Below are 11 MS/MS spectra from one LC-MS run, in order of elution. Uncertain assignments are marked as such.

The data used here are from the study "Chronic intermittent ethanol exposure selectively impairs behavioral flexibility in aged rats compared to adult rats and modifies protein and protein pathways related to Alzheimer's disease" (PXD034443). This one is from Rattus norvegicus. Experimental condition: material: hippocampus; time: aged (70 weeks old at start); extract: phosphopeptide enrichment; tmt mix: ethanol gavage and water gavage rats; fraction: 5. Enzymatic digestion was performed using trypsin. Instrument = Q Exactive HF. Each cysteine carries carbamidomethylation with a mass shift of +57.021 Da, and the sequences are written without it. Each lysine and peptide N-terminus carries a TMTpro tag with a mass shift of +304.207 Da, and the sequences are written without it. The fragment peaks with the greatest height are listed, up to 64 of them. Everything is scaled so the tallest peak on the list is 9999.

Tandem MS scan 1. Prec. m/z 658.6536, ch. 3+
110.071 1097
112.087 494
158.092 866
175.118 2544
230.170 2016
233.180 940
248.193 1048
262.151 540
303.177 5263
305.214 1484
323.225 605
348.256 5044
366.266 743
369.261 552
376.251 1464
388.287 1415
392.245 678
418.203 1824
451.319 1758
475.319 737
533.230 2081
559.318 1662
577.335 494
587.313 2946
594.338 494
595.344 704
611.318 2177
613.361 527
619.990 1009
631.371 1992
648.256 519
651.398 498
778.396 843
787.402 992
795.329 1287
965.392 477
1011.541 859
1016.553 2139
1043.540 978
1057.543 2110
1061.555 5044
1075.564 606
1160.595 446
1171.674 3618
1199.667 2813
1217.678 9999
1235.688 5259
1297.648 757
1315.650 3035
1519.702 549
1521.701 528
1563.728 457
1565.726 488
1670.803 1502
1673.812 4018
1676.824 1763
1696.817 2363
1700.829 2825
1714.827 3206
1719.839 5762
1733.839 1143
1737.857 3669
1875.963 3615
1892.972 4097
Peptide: KSSTS[Phospho]FDDDAGR
ID confidence: low
Also possible: KSST[Phospho]SFDDDAGR [very low]; KSS[Phospho]TSFDDDAGR [very low]
These differ only in where the modification sits.
Species: Rattus norvegicus
Fragment annotation (best match): {"175.118": "y1", "303.177": "y3", "418.203": "y4", "533.230": "y5", "648.256": "y6", "795.329": "y7", "369.261": "b1++", "158.092": "y1-NH3", "965.392": "y9-H3PO4", "787.402": "b9-H3PO4++", "112.087": "imm R-NH3", "305.214": "intact tag"}

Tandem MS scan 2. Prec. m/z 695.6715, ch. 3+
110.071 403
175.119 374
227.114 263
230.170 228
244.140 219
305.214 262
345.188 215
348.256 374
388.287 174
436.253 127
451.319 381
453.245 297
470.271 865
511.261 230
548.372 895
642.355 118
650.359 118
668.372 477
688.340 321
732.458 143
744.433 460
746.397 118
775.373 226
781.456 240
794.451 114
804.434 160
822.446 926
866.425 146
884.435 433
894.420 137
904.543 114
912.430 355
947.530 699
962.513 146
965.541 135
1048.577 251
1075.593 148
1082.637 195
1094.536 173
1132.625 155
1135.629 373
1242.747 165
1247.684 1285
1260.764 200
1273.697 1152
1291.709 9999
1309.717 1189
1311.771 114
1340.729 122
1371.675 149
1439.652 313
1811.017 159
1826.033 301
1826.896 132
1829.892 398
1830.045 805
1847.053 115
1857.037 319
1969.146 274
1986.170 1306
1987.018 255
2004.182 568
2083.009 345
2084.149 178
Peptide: MHDSHLS[Phospho]SEEPK
ID confidence: low
Also possible: MHDSHLSS[Phospho]EEPK [very low]
These differ only in where the modification sits.
Fragment annotation (best match): {"451.319": "y1", "548.372": "y2", "436.253": "b1", "688.340": "b3", "775.373": "b4", "912.430": "b5", "962.513": "y6-H3PO4", "1075.593": "y7-H3PO4", "894.420": "b5-H2O", "1094.536": "b7-H3PO4", "1439.652": "b10-H3PO4", "884.435": "a5", "110.071": "imm H", "305.214": "intact tag"}

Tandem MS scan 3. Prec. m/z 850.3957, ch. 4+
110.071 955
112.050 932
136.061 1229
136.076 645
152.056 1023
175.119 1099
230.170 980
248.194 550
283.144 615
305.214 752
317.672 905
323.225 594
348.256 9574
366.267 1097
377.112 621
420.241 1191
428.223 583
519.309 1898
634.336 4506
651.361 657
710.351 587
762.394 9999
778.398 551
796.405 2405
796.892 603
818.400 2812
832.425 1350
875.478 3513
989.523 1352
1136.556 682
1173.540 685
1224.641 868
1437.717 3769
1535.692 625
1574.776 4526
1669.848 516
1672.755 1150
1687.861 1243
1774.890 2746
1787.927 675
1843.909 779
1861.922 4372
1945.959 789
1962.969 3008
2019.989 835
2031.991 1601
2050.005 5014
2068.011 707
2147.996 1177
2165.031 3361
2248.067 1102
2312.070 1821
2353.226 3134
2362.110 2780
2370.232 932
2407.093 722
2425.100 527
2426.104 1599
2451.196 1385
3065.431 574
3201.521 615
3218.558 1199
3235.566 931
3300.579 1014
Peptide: DVDQINM[Oxidation]DSTSSLHGS[Phospho]SLHRPSTEQTR
ID confidence: low
Also possible: DVDQINM[Oxidation]DSTSSLHGSS[Phospho]LHRPSTEQTR [low]
These differ only in where the modification sits.
Species: Rattus norvegicus
Fragment annotation (best match): {"175.119": "y1", "818.400": "y7", "1224.641": "y10", "1535.692": "y13", "1672.755": "y14", "2147.996": "y19", "420.241": "b1", "519.309": "b2", "634.336": "b3", "762.394": "b4", "875.478": "b5", "989.523": "b6", "1136.556": "b7", "1437.717": "y13-H3PO4", "1574.776": "y14-H3PO4", "1687.861": "y15-H3PO4", "1774.890": "y16-H3PO4", "1861.922": "y17-H3PO4", "1962.969": "y18-H3PO4", "2050.005": "y19-H3PO4", "2165.031": "y20-H3PO4", "2312.070": "y21-H3PO4", "2426.104": "y22-H3PO4", "377.112": "internal NM[Oxidation]D", "110.071": "imm H", "305.214": "intact tag"}

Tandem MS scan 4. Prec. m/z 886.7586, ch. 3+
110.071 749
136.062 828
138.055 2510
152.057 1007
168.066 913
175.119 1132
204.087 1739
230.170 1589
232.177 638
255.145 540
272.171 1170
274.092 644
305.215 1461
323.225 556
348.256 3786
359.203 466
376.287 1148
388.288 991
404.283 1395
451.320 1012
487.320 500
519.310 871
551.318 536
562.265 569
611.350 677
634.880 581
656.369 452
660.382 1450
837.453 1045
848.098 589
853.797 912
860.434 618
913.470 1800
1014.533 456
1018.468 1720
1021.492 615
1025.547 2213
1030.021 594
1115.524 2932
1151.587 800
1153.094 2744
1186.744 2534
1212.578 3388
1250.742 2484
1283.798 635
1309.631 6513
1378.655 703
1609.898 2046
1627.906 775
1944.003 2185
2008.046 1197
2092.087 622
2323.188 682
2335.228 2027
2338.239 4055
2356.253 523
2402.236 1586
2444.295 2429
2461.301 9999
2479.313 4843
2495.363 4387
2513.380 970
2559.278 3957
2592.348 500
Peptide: VDHGAEIITQS[Phospho]PSRS[Phospho]SVASPR
ID confidence: very low
Also possible: VDHGAEIITQS[Phospho]PS[Phospho]RSSVASPR [very low]; VDHGAEIITQS[Phospho]PSRSS[Phospho]VASPR [very low]
These differ only in where the modification sits.
Fragment annotation (best match): {"175.119": "y1", "272.171": "y2", "359.203": "y3", "562.265": "y10++", "404.283": "b1", "519.310": "b2", "656.369": "b3", "913.470": "b6", "255.145": "y2-NH3", "1025.547": "y10-H3PO4", "1021.492": "y19-H3PO4++", "376.287": "a1", "110.071": "imm H", "305.215": "intact tag"}

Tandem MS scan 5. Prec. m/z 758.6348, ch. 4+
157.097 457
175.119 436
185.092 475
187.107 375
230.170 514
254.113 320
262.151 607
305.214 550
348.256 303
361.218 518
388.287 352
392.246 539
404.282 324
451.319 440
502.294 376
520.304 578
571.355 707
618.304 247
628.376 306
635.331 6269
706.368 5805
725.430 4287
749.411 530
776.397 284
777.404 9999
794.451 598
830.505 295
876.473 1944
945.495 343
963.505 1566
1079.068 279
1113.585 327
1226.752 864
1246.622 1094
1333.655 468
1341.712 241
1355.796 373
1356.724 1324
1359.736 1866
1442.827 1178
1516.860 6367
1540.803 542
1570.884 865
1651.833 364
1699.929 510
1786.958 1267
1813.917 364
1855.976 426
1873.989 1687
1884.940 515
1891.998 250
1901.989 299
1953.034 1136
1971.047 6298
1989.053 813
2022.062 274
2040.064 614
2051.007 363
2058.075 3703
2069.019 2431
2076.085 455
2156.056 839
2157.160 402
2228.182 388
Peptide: SQDAAVSPSSEQSEKS[Phospho]PGPIVSR
ID confidence: very high
Intensity explained: 76%
Bond coverage: 15 of 22
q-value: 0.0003
Fragment annotation: {"175.119": "y1", "262.151": "y2", "361.218": "y3", "571.355": "y5", "628.376": "y6", "725.430": "y7", "1540.803": "y11", "1884.940": "y14", "2069.019": "y16", "2156.056": "y17", "392.246": "b1", "520.304": "b2", "635.331": "b3", "706.368": "b4", "777.404": "b5", "876.473": "b6", "963.505": "b7", "794.451": "y8-H3PO4", "1226.752": "y9-H3PO4", "1355.796": "y10-H3PO4", "1442.827": "y11-H3PO4", "1570.884": "y12-H3PO4", "1651.833": "y12-NH3", "1699.929": "y13-H3PO4", "1786.958": "y14-H3PO4", "1873.989": "y15-H3PO4", "1971.047": "y16-H3PO4", "2051.007": "y16-H2O", "2058.075": "y17-H3PO4", "2157.160": "y18-H3PO4", "1079.068": "y18-H3PO4++", "2228.182": "y19-H3PO4", "502.294": "b2-H2O", "618.304": "b3-NH3", "945.495": "b7-H2O", "749.411": "a5", "157.097": "internal SP-CO", "185.092": "internal SP", "187.107": "internal VS", "305.214": "intact tag"}

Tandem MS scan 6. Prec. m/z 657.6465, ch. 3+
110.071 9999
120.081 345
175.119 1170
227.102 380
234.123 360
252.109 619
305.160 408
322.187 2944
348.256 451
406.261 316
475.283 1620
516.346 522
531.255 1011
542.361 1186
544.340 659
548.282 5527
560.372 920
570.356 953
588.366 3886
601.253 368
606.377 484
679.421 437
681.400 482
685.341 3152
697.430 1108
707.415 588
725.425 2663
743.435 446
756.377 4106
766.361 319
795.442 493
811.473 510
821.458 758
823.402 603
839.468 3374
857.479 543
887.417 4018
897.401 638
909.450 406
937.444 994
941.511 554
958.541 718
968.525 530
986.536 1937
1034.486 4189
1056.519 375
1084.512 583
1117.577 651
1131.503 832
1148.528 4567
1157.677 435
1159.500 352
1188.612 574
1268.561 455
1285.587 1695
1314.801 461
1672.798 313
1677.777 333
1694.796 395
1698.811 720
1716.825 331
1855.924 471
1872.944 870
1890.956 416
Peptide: TS[Phospho]IHNFMAHPEFR
ID confidence: very high
Intensity explained: 76%
Bond coverage: 10 of 12
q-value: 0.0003
Species: Rattus norvegicus
Fragment annotation: {"175.119": "y1", "322.187": "y2", "548.282": "y4", "685.341": "y5", "756.377": "y6", "887.417": "y7", "1034.486": "y8", "1148.528": "y9", "1285.587": "y10", "406.261": "b1", "823.402": "b4", "937.444": "b5", "1084.512": "b6", "305.160": "y2-NH3", "531.255": "y4-NH3", "1131.503": "y9-NH3", "475.283": "b2-H3PO4", "588.366": "b3-H3PO4", "725.425": "b4-H3PO4", "839.468": "b5-H3PO4", "986.536": "b6-H3PO4", "1117.577": "b7-H3PO4", "1188.612": "b8-H3PO4", "909.450": "a5", "1056.519": "a6", "227.102": "internal PE", "252.109": "internal HN", "110.071": "imm H", "120.081": "imm F"}

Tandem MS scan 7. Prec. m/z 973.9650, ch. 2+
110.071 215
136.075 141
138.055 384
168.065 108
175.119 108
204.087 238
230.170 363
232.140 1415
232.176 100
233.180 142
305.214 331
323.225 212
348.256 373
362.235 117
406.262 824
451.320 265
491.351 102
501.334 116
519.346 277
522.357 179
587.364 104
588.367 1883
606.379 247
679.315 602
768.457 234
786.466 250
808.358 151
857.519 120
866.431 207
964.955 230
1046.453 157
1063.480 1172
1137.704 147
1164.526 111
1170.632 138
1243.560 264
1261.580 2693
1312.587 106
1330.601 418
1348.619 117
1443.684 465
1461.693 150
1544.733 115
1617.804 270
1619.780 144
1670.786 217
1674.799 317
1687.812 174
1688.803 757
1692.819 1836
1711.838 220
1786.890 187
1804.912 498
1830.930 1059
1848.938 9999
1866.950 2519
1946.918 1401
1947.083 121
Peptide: TLS[Phospho]PTPSAEGFQDGR
ID confidence: very high
Intensity explained: 38%
Bond coverage: 9 of 14
Species: Rattus norvegicus
Fragment annotation: {"175.119": "y1", "232.140": "y2", "679.315": "y6", "808.358": "y7", "1063.480": "y10", "1164.526": "y11", "1261.580": "y12", "406.262": "b1", "519.346": "b2", "1046.453": "y10-NH3", "1243.560": "y12-H2O", "1330.601": "y13-H3PO4", "1443.684": "y14-H3PO4", "501.334": "b2-H2O", "588.367": "b3-H3PO4", "786.466": "b5-H3PO4", "866.431": "b5-H2O", "1170.632": "b9-H3PO4", "1617.804": "b13-H3PO4", "491.351": "a2", "964.955": "precursor-H2O++", "1946.918": "precursor", "305.214": "intact tag"}

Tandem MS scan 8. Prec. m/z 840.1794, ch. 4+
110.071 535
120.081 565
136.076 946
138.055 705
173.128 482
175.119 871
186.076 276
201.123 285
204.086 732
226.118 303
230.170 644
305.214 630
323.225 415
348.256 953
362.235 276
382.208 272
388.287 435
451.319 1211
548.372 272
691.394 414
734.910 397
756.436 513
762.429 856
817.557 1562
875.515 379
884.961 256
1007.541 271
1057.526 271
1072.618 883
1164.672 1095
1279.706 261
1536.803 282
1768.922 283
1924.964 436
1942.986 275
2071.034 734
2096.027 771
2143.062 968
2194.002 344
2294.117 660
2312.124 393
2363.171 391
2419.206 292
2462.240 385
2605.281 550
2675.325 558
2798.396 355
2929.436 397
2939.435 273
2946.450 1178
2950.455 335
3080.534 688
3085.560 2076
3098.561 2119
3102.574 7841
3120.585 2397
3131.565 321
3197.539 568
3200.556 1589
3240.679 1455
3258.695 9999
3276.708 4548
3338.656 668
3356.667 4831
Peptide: GVTEAIQNFSFRS[Phospho]QEDMSEPLKR
ID confidence: low
Also possible: GVTEAIQNFS[Phospho]FRSQEDMSEPLKR [low]
These differ only in where the modification sits.
Species: Rattus norvegicus
Fragment annotation (best match): {"175.119": "y1", "817.557": "y4", "1164.672": "y7", "1279.706": "y8", "1536.803": "y10", "362.235": "b1", "691.394": "b4", "762.429": "b5", "875.515": "b6", "2194.002": "b16", "2096.027": "b16-H3PO4", "120.081": "imm F", "305.214": "intact tag"}

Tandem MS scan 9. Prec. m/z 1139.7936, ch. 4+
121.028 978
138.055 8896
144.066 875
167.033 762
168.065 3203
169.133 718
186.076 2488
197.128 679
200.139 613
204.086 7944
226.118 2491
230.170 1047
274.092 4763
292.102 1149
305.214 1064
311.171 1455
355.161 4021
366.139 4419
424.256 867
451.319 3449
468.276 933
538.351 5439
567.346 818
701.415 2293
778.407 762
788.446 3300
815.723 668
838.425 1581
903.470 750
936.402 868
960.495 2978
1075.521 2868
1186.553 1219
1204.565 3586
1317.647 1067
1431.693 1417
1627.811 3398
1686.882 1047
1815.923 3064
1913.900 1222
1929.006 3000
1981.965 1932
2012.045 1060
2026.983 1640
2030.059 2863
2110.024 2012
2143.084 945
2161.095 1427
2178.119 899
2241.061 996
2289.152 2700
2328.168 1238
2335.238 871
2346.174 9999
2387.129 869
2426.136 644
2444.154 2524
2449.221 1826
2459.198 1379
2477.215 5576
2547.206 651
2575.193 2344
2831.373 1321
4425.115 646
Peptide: YVS[Phospho]SDGTEKEEITMQGMPQEPVNIEDGDSYSK
ID confidence: moderate
Also possible: YVSS[Phospho]DGTEKEEITMQGMPQEPVNIEDGDSYSK [very low]
These differ only in where the modification sits.
Fragment annotation (best match): {"451.319": "y1", "538.351": "y2", "701.415": "y3", "788.446": "y4", "903.470": "y5", "960.495": "y6", "1075.521": "y7", "1204.565": "y8", "1317.647": "y9", "1431.693": "y10", "1627.811": "y12", "1981.965": "y15", "468.276": "b1", "567.346": "b2", "936.402": "b5", "1913.900": "b11", "2026.983": "b12", "2387.129": "b15", "2444.154": "b16", "2575.193": "b17", "1186.553": "y8-H2O", "838.425": "b5-H3PO4", "1686.882": "b10-H3PO4", "1815.923": "b11-H3PO4", "1929.006": "b12-H3PO4", "2030.059": "b13-H3PO4", "2110.024": "b13-H2O", "2161.095": "b14-H3PO4", "2241.061": "b14-H2O", "2289.152": "b15-H3PO4", "2346.174": "b16-H3PO4", "2426.136": "b16-H2O", "2477.215": "b17-H3PO4", "2831.373": "b20-H3PO4", "2547.206": "a17", "169.133": "internal PV-CO", "197.128": "internal PV", "226.118": "internal PQ", "311.171": "internal PVN", "355.161": "internal PQE", "424.256": "internal PVNI", "305.214": "intact tag"}

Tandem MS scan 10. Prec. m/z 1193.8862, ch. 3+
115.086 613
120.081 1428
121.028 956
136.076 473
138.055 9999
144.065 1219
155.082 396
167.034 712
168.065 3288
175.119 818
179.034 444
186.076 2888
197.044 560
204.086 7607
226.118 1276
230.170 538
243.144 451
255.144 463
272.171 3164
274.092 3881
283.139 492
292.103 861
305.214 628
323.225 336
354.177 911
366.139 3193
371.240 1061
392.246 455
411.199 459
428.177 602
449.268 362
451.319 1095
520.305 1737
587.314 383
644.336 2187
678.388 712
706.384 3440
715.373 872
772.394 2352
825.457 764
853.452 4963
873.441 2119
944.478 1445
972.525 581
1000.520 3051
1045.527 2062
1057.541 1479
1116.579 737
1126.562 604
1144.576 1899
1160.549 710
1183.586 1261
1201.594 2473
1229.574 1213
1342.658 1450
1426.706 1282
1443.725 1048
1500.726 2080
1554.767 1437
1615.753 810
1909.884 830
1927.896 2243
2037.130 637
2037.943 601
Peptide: SGAWFFGSGPQQPSQDGTLS[Phospho]DTATGAGSEVPR
ID confidence: very high
Intensity explained: 58%
Bond coverage: 22 of 31
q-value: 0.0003
Species: Rattus norvegicus
Fragment annotation: {"175.119": "y1", "272.171": "y2", "371.240": "y3", "587.314": "y5", "644.336": "y6", "715.373": "y7", "772.394": "y8", "873.441": "y9", "944.478": "y10", "1045.527": "y11", "1160.549": "y12", "392.246": "b1", "449.268": "b2", "520.305": "b3", "706.384": "b4", "853.452": "b5", "1000.520": "b6", "1057.541": "b7", "1144.576": "b8", "1201.594": "b9", "1426.706": "b11", "1554.767": "b12", "255.144": "y2-NH3", "1229.574": "y13-H3PO4", "1342.658": "y14-H3PO4", "1500.726": "y16-H3PO4", "1615.753": "y17-H3PO4", "1927.896": "y20-H3PO4", "1126.562": "b8-H2O", "1183.586": "b9-H2O", "678.388": "a4", "825.457": "a5", "972.525": "a6", "1116.579": "a8", "155.082": "internal GP", "226.118": "internal PQ", "283.139": "internal GPQ", "354.177": "internal PQQ", "411.199": "internal GPQQ", "428.177": "internal PSQD", "120.081": "imm F", "305.214": "intact tag"}

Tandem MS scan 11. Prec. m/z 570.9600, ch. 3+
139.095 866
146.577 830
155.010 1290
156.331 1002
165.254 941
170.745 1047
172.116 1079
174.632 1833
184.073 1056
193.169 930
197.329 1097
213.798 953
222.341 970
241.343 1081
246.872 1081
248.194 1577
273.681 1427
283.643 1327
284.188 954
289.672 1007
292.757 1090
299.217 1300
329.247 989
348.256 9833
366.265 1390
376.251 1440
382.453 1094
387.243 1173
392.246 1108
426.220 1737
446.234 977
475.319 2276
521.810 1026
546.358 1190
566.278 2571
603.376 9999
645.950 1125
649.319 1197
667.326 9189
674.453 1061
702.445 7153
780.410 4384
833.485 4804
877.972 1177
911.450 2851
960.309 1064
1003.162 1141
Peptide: AVAGVMITAS[Phospho]HNR
ID confidence: very high
Intensity explained: 62%
Bond coverage: 7 of 12
Species: Rattus norvegicus
Fragment annotation: {"426.220": "y3", "376.251": "b1", "475.319": "b2", "546.358": "b3", "603.376": "b4", "702.445": "b5", "833.485": "b6", "566.278": "y5-H3PO4", "283.643": "y5-H3PO4++", "667.326": "y6-H3PO4", "780.410": "y7-H3PO4", "911.450": "y8-H3PO4", "348.256": "a1", "674.453": "a5"}